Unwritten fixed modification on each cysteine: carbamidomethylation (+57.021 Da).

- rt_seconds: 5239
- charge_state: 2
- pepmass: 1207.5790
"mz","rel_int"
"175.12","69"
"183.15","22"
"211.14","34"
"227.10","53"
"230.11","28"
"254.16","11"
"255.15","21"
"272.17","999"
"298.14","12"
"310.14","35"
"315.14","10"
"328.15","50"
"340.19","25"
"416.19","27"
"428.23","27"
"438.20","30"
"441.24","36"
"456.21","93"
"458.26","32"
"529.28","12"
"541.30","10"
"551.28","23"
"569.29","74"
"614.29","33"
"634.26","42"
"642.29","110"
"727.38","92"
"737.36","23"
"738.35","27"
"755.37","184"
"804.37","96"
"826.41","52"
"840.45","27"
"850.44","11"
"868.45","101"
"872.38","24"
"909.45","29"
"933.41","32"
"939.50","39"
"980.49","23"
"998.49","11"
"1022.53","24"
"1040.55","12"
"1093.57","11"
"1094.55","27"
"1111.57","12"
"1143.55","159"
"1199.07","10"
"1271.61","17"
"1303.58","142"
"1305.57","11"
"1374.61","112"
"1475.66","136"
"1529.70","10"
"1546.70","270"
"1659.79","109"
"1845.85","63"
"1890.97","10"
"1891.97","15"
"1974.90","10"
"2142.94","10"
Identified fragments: y1 +R at 175.12; y2 +P at 272.17; y5 +SCD at 634.26; y7 +GL at 804.37; y8 +E at 933.41; y10 +PL at 1143.55; y11 +C at 1303.58; y12 +A at 1374.61; y13 +T at 1475.66; y14 +A at 1546.70; y15 +I at 1659.79; y16 +W at 1845.85; b2 +IP at 211.14; b3 +E at 340.19; b4 +T at 441.24; b5 +Q at 569.29; b6 +W at 755.37; b7 +I at 868.45; b8 +A at 939.50; b9 +T at 1040.55; b10 +A at 1111.57; b11 +C at 1271.61; y2-H2O at 254.16; y2-NH3 at 255.15; b5-H2O at 551.28; b6-H2O at 737.36; b6-NH3 at 738.35; b7-H2O at 850.44; b9-H2O at 1022.53; b10-H2O at 1093.57; b10-NH3 at 1094.55; a2 at 183.15; a5 at 541.30; a6 at 727.38; prec-NH3^2 at 1199.07; int PE at 227.10; int TQ at 230.11; int PET-H2O at 310.14; int QW at 315.14; int PET at 328.15; int TQW at 416.19; int QWI at 428.23; int PETQ at 456.21; int TQWI at 529.28; int PETQW at 642.29
Suggested sequence: IPETQWIATACPLEGLSCDPR
Confidence in the match: 0.99
Could also be: none close
PTMs: only the fixed ones | Intensity explained: 91% | Bonds covered: 15 of 20 | Order taken from the database: I1-P2, P12-L13, G15-L16, S17-D19

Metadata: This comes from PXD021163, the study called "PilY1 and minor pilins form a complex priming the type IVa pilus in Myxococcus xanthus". Sampled organism(s): Myxococcus xanthus DK 1622. The sample: strain: DK1622 derivative. The sample was digested using trypsin. MS instrument: Q Exactive.